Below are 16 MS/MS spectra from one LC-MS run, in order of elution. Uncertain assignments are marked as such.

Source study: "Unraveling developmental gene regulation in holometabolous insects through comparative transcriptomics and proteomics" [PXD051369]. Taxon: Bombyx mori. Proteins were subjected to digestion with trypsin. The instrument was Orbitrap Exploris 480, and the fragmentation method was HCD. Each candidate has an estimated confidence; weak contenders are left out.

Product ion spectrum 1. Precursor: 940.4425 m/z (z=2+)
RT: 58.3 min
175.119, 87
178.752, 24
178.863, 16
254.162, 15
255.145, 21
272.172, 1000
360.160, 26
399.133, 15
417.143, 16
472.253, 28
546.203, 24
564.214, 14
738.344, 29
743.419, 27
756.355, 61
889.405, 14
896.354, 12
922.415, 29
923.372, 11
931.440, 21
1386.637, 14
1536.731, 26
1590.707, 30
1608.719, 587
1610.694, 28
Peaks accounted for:
y(1)+ +R: 175.12
y(2)+ +P: 272.17
y(6)+: 743.42
b(16)+: 1608.72
y(2)-H2O+: 254.16
y(2)-NH3+: 255.15
y(14)-NH3+: 1386.64
b(3)-H2O+: 360.16
b(15)-H2O++: 738.34
b(16)-H2O+: 1590.71
prec-H2O++: 931.44
int(DTVR): 472.25
Best hit: [Acetyl]-FSTVGGESGSADTVRDPR
Reliability: low

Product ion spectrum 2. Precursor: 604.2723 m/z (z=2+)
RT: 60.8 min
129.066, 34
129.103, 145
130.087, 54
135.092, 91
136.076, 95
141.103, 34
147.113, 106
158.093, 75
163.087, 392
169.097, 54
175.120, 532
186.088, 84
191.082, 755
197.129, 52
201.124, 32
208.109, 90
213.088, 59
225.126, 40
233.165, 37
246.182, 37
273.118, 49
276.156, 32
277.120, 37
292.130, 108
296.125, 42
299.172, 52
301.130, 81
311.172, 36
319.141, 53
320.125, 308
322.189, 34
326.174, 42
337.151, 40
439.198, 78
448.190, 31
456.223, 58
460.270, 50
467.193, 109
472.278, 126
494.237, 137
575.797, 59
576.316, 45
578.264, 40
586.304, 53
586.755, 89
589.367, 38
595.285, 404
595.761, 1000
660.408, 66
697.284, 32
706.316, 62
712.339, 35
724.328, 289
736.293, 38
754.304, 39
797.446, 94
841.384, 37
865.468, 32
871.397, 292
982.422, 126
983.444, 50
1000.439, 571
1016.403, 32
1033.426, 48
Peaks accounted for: no assignments
Best hit: none found

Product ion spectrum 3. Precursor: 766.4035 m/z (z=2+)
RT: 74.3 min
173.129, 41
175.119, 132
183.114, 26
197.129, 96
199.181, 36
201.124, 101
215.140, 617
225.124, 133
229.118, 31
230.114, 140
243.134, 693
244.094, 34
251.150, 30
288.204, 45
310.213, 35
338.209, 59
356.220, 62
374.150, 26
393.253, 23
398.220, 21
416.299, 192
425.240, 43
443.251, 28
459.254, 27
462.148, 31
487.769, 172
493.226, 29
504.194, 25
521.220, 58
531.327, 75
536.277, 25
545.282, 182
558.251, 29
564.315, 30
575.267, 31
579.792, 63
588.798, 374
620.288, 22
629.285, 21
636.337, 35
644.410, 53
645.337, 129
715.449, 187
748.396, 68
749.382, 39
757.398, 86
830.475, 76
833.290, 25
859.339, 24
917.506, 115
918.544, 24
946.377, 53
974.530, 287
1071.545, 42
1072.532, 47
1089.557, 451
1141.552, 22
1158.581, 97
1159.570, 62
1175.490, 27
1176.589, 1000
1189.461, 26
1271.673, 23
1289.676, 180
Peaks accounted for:
y(1)+ +R: 175.12
y(2)+ +I: 288.20
y(3)+ +K: 416.30
y(4)+ +D: 531.33
y(5)+ +L: 644.41
y(6)+ +A: 715.45
y(7)+ +D: 830.48
y(8)+ +S: 917.51
y(8)++: 459.25
y(9)+ +G: 974.53
y(9)++: 487.77
y(10)+ +N[Deamidated]: 1089.56
y(10)++: 545.28
y(11)+ +S: 1176.59
y(11)++: 588.80
y(12)+ +I: 1289.68
y(12)++: 645.34
b(2)+ +EL: 243.13
b(3)+ +I: 356.22
b(4)+ +S: 443.25
y(10)-H2O+: 1071.55
y(10)-NH3+: 1072.53
y(10)-H2O++: 536.28
y(11)-H2O+: 1158.58
y(11)-NH3+: 1159.57
y(11)-H2O++: 579.79
y(12)-H2O+: 1271.67
y(12)-H2O++: 636.34
b(2)-H2O+: 225.12
b(3)-H2O+: 338.21
b(4)-H2O+: 425.24
a(2)+: 215.14
prec-H2O++: 757.40
int(IS-CO): 173.13
int(IS-H2O): 183.11
int(IS): 201.12
int(LD): 229.12
Best hit: ELISN[Deamidated]GSDALDKIR
Reliability: very high
Calculated monoisotopic mass: 1530.7890 Da
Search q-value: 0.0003
Organism: Bombyx mori

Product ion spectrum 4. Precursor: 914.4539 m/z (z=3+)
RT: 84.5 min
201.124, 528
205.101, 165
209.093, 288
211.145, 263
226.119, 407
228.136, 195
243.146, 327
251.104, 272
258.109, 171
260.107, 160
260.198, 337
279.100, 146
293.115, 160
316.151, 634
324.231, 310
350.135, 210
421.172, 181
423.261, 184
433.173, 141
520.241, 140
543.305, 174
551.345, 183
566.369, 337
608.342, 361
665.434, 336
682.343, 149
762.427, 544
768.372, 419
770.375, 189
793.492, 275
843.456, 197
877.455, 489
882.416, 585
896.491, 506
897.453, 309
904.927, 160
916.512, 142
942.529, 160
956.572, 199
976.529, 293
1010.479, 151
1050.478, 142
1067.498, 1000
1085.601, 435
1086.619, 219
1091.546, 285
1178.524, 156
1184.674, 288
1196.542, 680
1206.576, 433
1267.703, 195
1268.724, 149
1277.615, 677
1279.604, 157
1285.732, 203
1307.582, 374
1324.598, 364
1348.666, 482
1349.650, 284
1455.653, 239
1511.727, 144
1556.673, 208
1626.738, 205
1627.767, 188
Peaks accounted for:
y(2)+ +IK: 260.20
y(3)+ +Y: 423.26
y(6)+ +GGA: 608.34
y(7)+ +C[Carbamidomethyl]: 768.37
y(8)+ +N: 882.42
y(9)+ +Q: 1010.48
y(10)+ +G: 1067.50
y(11)+ +E: 1196.54
y(12)+ +Q: 1324.60
y(13)+ +M: 1455.65
y(14)+ +T: 1556.67
b(2)+ +NK: 243.15
b(5)+ +PLI: 566.37
b(6)+ +V: 665.43
b(7)+ +Q: 793.49
b(8)+ +Y: 956.57
b(9)+ +E: 1085.60
b(9)++: 543.31
b(10)+ +V: 1184.67
b(11)+ +T: 1285.73
y(10)-NH3+: 1050.48
y(11)-H2O+: 1178.52
y(12)-NH3+: 1307.58
b(2)-NH3+: 226.12
b(11)-H2O+: 1267.70
int(VT): 201.12
int(PL): 211.15
int(VQ): 228.14
int(QE): 258.11
int(MQ): 260.11
int(YE): 293.12
int(PLI): 324.23
int(QYE): 421.17
int(VQYE): 520.24
Best hit: NKPLIVQYEVTMQEGQNC[Carbamidomethyl]GGAYIK isolated at M+1
Reliability: very high
Calculated monoisotopic mass: 2739.3360 Da
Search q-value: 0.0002
Organism: Bombyx mori

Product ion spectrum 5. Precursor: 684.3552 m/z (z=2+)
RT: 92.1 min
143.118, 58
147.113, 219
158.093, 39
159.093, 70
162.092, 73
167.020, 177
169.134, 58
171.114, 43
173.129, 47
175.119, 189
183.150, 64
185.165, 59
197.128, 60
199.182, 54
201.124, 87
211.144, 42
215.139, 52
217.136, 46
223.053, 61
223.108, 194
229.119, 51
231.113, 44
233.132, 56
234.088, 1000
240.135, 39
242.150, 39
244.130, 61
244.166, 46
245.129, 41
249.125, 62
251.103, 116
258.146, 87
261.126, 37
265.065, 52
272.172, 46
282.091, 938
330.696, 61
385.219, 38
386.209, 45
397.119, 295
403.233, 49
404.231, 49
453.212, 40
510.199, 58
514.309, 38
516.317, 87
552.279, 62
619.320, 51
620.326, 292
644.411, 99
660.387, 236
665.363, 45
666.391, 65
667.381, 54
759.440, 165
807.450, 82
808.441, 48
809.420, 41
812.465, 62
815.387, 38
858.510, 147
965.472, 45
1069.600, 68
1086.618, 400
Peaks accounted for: no assignments
Best hit: no confident match

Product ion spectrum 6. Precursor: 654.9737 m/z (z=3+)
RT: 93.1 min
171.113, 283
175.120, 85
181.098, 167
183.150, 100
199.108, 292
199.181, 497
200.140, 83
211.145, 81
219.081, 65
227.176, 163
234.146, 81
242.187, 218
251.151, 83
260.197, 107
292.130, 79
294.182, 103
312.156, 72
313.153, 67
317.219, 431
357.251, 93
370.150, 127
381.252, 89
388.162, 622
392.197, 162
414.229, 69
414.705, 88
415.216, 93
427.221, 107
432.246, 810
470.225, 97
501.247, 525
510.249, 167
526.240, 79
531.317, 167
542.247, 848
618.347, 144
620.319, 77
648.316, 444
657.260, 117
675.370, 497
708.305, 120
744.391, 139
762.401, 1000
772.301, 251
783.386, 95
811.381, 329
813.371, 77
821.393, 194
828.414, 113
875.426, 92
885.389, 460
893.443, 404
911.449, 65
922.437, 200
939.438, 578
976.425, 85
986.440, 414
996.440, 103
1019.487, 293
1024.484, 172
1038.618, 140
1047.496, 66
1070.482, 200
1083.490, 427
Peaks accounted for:
y(2)+ +LK: 260.20
y(3)+ +G: 317.22
y(4)+ +N[Deamidated]: 432.25
y(5)+ +V: 531.32
y(6)+ +S: 618.35
y(7)+ +G: 675.37
y(8)+ +S: 762.40
y(9)+ +M: 893.44
y(10)+ +M: 1024.48
b(3)+ +SYH: 388.16
b(4)+ +I: 501.25
b(5)+ +F: 648.32
b(6)+ +Y: 811.38
b(7)+ +Q: 939.44
b(7)++: 470.23
b(8)+ +M: 1070.48
y(2)-H2O+: 242.19
y(4)-NH3+: 415.22
y(8)-H2O+: 744.39
y(9)-H2O+: 875.43
b(3)-H2O+: 370.15
a(5)+: 620.32
a(6)+: 783.39
a(7)+: 911.45
int(GL): 171.11
int(MS): 219.08
int(HI): 251.15
int(YQ): 292.13
Best hit: SYHIFYQMMSGSVN[Deamidated]GLK
Reliability: very high
Calculated monoisotopic mass: 1961.9016 Da
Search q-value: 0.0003

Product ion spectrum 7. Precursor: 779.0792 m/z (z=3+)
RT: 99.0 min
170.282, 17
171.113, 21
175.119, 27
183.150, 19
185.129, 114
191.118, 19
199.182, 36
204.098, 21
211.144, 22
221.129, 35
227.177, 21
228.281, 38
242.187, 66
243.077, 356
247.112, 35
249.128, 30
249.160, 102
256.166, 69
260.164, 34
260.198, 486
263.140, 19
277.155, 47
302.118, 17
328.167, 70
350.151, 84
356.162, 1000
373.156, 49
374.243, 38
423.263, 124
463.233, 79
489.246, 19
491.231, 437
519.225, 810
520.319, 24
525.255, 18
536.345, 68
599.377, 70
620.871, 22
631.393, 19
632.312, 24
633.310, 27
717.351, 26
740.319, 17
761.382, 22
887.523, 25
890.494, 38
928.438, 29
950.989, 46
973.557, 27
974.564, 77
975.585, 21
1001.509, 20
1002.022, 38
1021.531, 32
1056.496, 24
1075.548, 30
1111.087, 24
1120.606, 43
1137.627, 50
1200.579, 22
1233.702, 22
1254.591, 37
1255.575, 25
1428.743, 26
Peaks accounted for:
y(2)+ +LK: 260.20
y(3)+ +N: 374.24
y(9)+: 890.49
y(10)+ +M: 1021.53
y(11)+ +V: 1120.61
y(12)+ +I: 1233.70
y(19)++: 950.99
y(20)++ +T: 1001.51
b(2)+ +IA: 185.13
y(2)-H2O+: 242.19
Best hit: IAFTGSTEVGHIVMTSASAVNLK isolated at M+2
Reliability: high
Calculated monoisotopic mass: 2332.2097 Da
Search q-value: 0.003
Organism: Bombyx mori

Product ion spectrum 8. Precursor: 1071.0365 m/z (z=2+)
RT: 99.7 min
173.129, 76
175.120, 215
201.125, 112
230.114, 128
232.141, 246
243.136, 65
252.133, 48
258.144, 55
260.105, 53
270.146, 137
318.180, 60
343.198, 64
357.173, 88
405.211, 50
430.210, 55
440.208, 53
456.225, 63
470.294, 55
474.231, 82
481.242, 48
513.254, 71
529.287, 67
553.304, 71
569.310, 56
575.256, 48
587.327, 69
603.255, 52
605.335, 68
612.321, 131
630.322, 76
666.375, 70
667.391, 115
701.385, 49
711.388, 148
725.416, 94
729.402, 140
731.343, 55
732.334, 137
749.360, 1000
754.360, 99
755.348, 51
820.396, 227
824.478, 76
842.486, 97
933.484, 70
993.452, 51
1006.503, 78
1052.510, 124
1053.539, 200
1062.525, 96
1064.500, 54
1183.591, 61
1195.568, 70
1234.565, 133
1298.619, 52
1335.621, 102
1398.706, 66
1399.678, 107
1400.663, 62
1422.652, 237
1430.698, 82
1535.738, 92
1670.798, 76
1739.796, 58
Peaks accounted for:
y(4)+: 481.24
y(7)+ +PGN: 749.36
y(8)+ +A: 820.40
y(9)+ +L: 933.48
y(10)+ +E: 1062.53
y(12)+ +GD: 1234.57
y(13)+ +T: 1335.62
y(14)+ +S: 1422.65
y(15)+ +L: 1535.74
b(2)+ +LS: 201.13
b(6)+: 605.34
y(7)-NH3+: 732.33
b(3)-H2O+: 270.15
b(6)-H2O+: 587.33
a(2)+: 173.13
int(SLG): 258.14
int(LGF): 318.18
int(PGNNGY): 603.26
Best hit: LSSLGFLSTGDELAPGNNGYK isolated at M+1
Reliability: very high
Calculated monoisotopic mass: 2139.0484 Da
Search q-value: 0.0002
Organism: Bombyx mori

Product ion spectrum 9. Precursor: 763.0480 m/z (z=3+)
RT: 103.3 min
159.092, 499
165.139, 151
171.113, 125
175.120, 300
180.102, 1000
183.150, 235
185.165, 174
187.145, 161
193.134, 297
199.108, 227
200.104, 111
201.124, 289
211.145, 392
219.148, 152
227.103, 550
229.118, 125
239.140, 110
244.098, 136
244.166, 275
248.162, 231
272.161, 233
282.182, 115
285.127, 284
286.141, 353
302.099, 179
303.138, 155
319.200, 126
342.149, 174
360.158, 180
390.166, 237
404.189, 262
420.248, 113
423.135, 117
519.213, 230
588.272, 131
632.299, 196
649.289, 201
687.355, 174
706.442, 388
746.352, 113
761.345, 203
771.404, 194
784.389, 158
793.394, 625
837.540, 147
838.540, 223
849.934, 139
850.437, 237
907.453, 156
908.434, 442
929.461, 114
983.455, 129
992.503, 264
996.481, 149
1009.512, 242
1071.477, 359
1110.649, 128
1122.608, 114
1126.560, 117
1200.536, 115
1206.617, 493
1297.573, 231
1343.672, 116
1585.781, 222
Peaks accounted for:
y(2)+ +TK: 248.16
y(3)+ +A: 319.20
y(4)+ +T: 420.25
y(7)+ +GFF: 771.40
y(9)+ +TH: 1009.51
y(10)+ +L: 1122.61
y(13)++ +GGH: 687.36
y(15)+ +PD: 1585.78
y(15)++: 793.39
y(16)++ +L: 849.93
y(17)++ +D: 907.45
y(19)++ +GL: 992.50
y(15)-H2O++: 784.39
b(8)-CH4SO+: 850.44
Best hit: [Carbamyl]-IM[Oxidation]GLDLPDGGHLTHGFFTATK
Reliability: moderate

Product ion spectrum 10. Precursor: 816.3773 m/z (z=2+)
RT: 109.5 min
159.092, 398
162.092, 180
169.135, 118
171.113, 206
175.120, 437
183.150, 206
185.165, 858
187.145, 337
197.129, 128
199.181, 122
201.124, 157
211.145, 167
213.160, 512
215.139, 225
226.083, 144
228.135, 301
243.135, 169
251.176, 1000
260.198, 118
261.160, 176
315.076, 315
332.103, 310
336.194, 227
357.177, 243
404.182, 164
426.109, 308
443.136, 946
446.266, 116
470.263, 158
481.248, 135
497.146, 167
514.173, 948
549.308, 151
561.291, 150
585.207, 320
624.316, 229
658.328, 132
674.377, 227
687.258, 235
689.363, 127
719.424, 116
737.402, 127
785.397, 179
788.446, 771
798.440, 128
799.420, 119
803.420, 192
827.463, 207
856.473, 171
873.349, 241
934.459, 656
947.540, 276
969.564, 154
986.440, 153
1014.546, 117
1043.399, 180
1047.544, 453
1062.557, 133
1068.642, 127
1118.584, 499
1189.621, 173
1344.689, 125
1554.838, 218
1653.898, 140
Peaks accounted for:
y(2)+ +LK: 260.20
y(4)+ +DA: 446.27
y(5)+ +D: 561.29
y(6)+ +L: 674.38
y(7)+ +E: 803.42
y(8)+ +M: 934.46
y(9)+ +I: 1047.54
y(10)+ +A: 1118.58
y(11)+ +A: 1189.62
b(3)+ +C[Pyro-carbamidomethyl]GN: 315.08
b(4)+ +Q: 443.14
b(5)+ +A: 514.17
b(6)+ +A: 585.21
b(4)-NH3+: 426.11
b(5)-NH3+: 497.15
Best hit: C[Pyro-carbamidomethyl]GNQAAIMELDDALK
Reliability: moderate

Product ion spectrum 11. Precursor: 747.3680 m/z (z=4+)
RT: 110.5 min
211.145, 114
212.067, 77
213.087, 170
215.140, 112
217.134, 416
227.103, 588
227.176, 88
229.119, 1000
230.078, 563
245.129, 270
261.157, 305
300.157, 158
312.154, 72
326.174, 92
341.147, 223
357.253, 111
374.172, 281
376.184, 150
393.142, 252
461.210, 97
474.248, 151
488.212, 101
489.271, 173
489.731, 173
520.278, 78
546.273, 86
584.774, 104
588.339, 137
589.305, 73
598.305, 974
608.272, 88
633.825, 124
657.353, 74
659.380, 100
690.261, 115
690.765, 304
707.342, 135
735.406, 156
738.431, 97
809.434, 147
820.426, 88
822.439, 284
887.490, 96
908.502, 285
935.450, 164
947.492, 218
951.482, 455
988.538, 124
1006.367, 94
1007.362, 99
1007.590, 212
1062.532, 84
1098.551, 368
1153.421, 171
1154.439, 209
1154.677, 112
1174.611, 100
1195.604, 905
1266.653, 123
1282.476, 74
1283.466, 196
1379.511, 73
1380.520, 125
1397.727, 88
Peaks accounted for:
y(6)+: 735.41
y(8)+ +PD: 947.49
y(8)++: 474.25
b(2)+ +DN: 230.08
b(3)+ +Y: 393.14
b(2)-H2O+: 212.07
Best hit: DNYVPEVSALEHDIIEVDPDTKDMLK isolated at M+1
Reliability: low

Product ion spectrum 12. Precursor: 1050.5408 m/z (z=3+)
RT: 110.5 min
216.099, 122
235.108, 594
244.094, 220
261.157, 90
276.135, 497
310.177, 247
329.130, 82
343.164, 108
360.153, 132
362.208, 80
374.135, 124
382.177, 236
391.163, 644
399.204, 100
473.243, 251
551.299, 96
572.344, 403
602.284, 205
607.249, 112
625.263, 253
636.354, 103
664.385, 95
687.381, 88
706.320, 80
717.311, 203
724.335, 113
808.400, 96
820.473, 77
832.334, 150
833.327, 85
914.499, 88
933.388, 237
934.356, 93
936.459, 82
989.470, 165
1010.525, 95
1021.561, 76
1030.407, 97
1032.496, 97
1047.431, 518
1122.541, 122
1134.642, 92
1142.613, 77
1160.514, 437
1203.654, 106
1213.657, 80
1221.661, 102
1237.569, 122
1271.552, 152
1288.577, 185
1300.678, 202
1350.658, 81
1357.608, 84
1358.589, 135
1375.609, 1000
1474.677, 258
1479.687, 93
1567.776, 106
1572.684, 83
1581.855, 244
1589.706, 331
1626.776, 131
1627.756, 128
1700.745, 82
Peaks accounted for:
y(2)+ +NK: 261.16
y(3)+ +T: 362.21
y(5)+ +PL: 572.34
y(6)+ +D: 687.38
y(8)+ +NL: 914.50
y(10)+ +DL: 1142.61
y(11)+ +A: 1213.66
y(12)+ +S: 1300.68
y(15)+ +PAL: 1581.86
b(6)+: 551.30
b(7)+ +I: 664.39
b(9)+ +GV: 820.47
b(11)+ +NS: 1021.56
b(12)+ +I: 1134.64
b(13)+ +S: 1221.66
b(15)+ +WC[Carbamidomethyl]: 1567.78
b(13)-H2O+: 1203.65
Best hit: ITGAHAIGVNSISWC[Carbamidomethyl]PALSADLNLDPLTNK isolated at M+1
Reliability: very high
Calculated monoisotopic mass: 3147.6023 Da
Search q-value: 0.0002
Organism: Bombyx mori

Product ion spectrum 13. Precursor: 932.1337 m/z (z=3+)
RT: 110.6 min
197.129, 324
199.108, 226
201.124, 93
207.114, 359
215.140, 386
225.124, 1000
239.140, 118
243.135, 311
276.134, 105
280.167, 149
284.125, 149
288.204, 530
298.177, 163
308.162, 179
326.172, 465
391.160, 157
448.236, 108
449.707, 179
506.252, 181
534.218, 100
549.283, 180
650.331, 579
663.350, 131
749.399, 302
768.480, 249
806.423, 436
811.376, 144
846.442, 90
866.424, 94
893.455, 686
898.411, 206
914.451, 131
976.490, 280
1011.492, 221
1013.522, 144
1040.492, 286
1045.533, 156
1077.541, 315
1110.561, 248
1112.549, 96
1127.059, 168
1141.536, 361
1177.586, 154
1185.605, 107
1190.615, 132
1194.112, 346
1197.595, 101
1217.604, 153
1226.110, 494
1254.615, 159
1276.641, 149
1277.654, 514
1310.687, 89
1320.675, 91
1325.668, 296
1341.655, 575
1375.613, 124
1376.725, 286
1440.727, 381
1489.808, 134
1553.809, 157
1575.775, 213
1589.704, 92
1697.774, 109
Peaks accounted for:
y(2)+ +LR: 288.20
y(3)+ +C[Carbamidomethyl]: 448.24
y(4)+ +T: 549.28
y(5)+ +T: 650.33
y(6)+ +V: 749.40
y(7)+ +G: 806.42
y(8)+ +S: 893.46
y(9)+ +M[Oxidation]: 1040.49
y(10)+ +T: 1141.54
y(11)+ +L: 1254.62
y(12)+ +S: 1341.66
y(13)+ +V: 1440.73
y(14)+ +L: 1553.81
y(19)++: 1045.53
y(20)++ +Y: 1127.06
y(21)++ +T: 1177.59
y(22)++ +P: 1226.11
y(23)++ +T: 1276.64
b(2)+ +[Acetyl]-LS: 243.14
y(9)-CH4SO+: 976.49
y(10)-CH4SO+: 1077.54
y(12)-CH4SO+: 1277.65
y(13)-CH4SO+: 1376.73
y(14)-CH4SO+: 1489.81
y(19)-CH4SO++: 1013.52
y(22)-CH4SO++: 1194.11
y(22)-NH3++: 1217.60
b(2)-H2O+: 225.12
b(3)-H2O+: 326.17
a(2)+: 215.14
int(TP): 199.11
int(SL): 201.12
int(PTYGD): 534.22
Best hit: [Acetyl]-LSTPTYGDLNHLVSLTM[Oxidation]SGVTTC[Carbamidomethyl]LR
Reliability: high
Calculated monoisotopic mass: 2793.3677 Da
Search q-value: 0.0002

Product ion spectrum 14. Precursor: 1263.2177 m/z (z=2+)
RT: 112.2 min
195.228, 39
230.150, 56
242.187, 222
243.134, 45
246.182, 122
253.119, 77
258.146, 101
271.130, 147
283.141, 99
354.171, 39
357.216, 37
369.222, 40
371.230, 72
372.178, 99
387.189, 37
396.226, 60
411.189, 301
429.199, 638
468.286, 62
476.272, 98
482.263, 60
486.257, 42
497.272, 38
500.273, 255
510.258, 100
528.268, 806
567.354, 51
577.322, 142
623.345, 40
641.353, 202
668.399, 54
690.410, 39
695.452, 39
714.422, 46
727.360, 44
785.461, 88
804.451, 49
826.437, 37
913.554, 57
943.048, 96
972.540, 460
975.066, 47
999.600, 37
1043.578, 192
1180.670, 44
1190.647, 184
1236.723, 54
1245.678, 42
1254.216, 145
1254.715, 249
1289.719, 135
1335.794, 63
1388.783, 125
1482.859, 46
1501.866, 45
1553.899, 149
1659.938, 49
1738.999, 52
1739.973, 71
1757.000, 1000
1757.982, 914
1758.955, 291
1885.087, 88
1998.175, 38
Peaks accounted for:
y(2)+ +VK: 246.18
y(4)+ +TE: 476.27
y(5)+ +T: 577.32
y(6)+ +I: 690.41
y(7)+ +N: 804.45
y(9)+ +PA: 972.54
y(10)+ +A: 1043.58
y(11)+ +F: 1190.65
y(12)+ +V: 1289.72
y(13)+ +V: 1388.78
y(14)+ +I: 1501.87
y(16)+ +GT: 1659.94
y(17)+ +P: 1757.00
y(18)+ +K: 1885.09
y(18)++: 943.05
y(19)+ +L: 1998.18
b(2)+ +[Acetyl]-VE: 271.13
b(3)+ +T: 372.18
b(4)+ +G: 429.20
b(5)+ +V: 528.27
b(6)+ +L: 641.35
b(12)+: 1236.72
b(13)+ +V: 1335.79
b(13)++: 668.40
b(14)+ +F: 1482.86
b(15)+ +A: 1553.90
b(19)++: 975.07
y(3)-H2O+: 357.22
y(17)-NH3+: 1739.97
b(2)-H2O+: 253.12
b(3)-H2O+: 354.17
b(4)-H2O+: 411.19
b(5)-H2O+: 510.26
b(6)-H2O+: 623.35
a(2)+: 243.13
a(5)+: 500.27
prec-H2O++: 1254.22
prec-NH3++: 1254.72
int(LK): 242.19
int(TGV): 258.15
int(PAN): 283.14
int(TGVL): 371.23
int(ETGV): 387.19
int(PANI): 396.23
int(PGTIV): 468.29
int(PANIT): 497.27
int(PGTIVV): 567.35
Best hit: [Acetyl]-VETGVLKPGTIVVFAPANITTEVK
Reliability: high
Calculated monoisotopic mass: 2524.4152 Da
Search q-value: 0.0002

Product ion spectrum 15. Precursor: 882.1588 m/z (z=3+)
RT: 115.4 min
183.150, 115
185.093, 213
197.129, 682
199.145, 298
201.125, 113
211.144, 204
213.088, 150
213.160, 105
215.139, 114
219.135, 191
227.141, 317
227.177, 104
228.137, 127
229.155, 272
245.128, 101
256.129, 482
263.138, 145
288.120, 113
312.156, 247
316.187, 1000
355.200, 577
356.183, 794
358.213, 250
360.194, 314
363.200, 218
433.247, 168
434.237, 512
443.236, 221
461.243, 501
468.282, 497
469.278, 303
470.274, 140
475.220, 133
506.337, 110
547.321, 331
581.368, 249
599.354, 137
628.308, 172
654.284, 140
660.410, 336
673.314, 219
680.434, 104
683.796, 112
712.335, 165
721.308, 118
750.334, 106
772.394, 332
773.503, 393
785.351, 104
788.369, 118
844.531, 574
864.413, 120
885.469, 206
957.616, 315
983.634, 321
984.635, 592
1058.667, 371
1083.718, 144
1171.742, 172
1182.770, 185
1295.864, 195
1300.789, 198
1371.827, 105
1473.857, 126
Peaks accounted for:
y(3)+ +TSR: 363.20
y(4)+ +A: 434.24
y(5)+ +L: 547.32
y(6)+ +L: 660.41
y(7)+ +L: 773.50
y(8)+ +A: 844.53
y(9)+ +L: 957.62
y(10)+ +T: 1058.67
y(11)+ +L: 1171.74
y(12)+ +E: 1300.79
y(13)+ +A: 1371.83
b(2)+ +[Delta:H(2)C(2)]-IG: 197.13
b(3)+ +Y: 360.19
b(4)+ +T: 461.24
b(6)+ +PD: 673.31
b(7)+ +V: 772.39
b(8)+ +L: 885.47
y(2)-NH3+: 245.13
b(4)-H2O+: 443.24
a(4)+: 433.25
int(TDA): 288.12
int(PDV): 312.16
Best hit: [Delta:H(2)C(2)]-IGYTPDVLTDATAELTLALLLATSR
Reliability: high
Calculated monoisotopic mass: 2643.4371 Da
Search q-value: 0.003
Organism: Bombyx mori

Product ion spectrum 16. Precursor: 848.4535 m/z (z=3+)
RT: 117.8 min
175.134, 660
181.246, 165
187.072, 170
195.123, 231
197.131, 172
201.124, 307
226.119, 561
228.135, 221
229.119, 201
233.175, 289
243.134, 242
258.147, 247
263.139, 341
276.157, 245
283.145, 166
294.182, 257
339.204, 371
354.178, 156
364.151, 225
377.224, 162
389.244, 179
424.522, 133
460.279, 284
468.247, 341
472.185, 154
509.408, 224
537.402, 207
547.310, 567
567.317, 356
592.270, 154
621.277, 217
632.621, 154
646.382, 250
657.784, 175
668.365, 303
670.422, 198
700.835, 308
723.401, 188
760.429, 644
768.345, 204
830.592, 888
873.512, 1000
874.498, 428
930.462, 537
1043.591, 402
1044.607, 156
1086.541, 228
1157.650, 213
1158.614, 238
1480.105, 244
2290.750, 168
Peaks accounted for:
y(2)+ +EK: 276.16
y(3)+ +I: 389.24
y(3)++: 195.12
y(4)+ +A: 460.28
y(5)+ +S: 547.31
y(6)+ +V: 646.38
y(7)+ +N: 760.43
y(8)+ +L: 873.51
y(10)+ +GI: 1043.59
y(11)+ +N: 1157.65
b(7)+: 723.40
b(10)+ +TFD: 1086.54
y(2)-H2O+: 258.15
int(PQI): 339.20
int(TFD): 364.15
int(PQIE): 468.25
int(PQIEV): 567.32
int(PQIEVT): 668.37
Best hit: GVPQIEVTFDIDANGILNVSAIEK isolated at M+1
Reliability: high
Calculated monoisotopic mass: 2541.3326 Da
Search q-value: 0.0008
Organism: Bombyx mori